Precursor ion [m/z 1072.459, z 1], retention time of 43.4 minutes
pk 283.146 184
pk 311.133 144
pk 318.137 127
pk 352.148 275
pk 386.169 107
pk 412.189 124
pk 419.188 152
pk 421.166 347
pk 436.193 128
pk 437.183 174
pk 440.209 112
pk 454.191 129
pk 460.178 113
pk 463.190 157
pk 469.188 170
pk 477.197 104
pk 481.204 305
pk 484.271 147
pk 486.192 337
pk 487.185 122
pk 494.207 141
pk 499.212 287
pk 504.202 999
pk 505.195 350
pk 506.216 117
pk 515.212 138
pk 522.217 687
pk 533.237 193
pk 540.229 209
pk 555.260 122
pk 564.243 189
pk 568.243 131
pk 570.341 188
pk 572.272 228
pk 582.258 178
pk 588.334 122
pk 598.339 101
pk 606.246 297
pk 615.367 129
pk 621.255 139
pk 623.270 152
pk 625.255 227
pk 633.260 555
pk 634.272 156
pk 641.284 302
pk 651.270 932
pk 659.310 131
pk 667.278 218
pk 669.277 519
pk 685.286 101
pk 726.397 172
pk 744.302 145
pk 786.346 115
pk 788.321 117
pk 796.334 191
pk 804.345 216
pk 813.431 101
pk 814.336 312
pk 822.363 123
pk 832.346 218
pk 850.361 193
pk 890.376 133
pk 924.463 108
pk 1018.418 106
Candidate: SYTSTFYGF
Assignment confidence: 99%
Elemental formula: C52H65N9O16; Source protein: Fibrocystin-L (PKHD1L1, Q86WI1); Residues whose order the peaks leave open: S1-Y2, S4-T5, G8-F9
Ions assigned: 352.148 [b3], 386.169 [y3], 412.189 [internal TFY], 421.166 [b4-18], 499.212 [internal STFY], 522.217 [b5-18], 533.237 [y4], 540.229 [b5], 669.277 [b6-18], 804.345 [y7-18], 822.363 [y7], 832.346 [b7-18], 850.361 [b7]

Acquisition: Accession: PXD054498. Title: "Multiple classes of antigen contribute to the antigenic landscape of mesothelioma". Material from Homo sapiens was analysed. Experimental condition: material: pleural effusion cells; clinical group: epithelioid malignant pleural mesothelioma; extract: HLA class I peptides (W6/32 immunoprecipitation). The samples were not digested with a protease. The mass spectrometer was Bruker Daltonics timsTOF series.